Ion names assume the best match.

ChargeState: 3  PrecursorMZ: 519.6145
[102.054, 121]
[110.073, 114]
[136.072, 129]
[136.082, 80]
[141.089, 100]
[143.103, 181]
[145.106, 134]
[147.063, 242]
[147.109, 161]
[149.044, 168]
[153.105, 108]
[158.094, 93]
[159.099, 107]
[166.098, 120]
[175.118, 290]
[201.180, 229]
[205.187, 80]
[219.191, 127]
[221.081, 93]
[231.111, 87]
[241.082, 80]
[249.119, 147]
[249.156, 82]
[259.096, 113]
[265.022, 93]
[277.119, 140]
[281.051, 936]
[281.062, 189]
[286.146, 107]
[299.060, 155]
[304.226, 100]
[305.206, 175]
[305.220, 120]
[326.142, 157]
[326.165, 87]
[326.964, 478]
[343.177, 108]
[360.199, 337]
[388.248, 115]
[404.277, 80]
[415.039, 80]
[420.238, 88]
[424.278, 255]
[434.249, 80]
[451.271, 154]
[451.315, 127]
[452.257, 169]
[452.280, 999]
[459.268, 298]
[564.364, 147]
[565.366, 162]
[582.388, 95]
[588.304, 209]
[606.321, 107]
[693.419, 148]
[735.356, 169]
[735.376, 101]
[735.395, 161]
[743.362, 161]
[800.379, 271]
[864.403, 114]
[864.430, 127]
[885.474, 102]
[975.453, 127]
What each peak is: 102.05 -> imm E, 158.09 -> y1-NH3, 175.12 -> y1, 286.15 -> y2-NH3, 343.18 -> y3-NH3, 360.20 -> y3, 424.28 -> a1, 452.28 -> b1, 459.27 -> y4, 565.37 -> b2, 588.30 -> y5, 693.42 -> b3, 735.38 -> y6, 864.43 -> y7, 975.45 -> y8-NH3
Best candidate: [iTRAQ8plex]-FLQEFEVGQR (very high, 99%)
Modified residues: an iTRAQ 8-plex tag on the N-terminus | Elemental formula: C64[13C]7H109N18[15N]O20 | Monoisotopic mass: 1555.8301 Da | Matched intensity: 32% | Bonds covered: 8 of 9 | Protein match: Large ribosomal subunit protein eL21 (rpl21e, A0A097QUL2) | Taxon: Thermococcus eurythermalis | Precursor neutral mass: 1555.822 Da | Residues the ladder does not order: G8-Q9

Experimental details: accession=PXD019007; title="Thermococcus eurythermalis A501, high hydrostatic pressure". This sample is of Thermococcus eurythermalis origin. Sample conditions: strain: A501; material: cells; medium: Thermococcales rich medium; genome: CP008887-CP008888. Proteins were proteolysed with trypsin. Data acquired on TripleTOF 5600.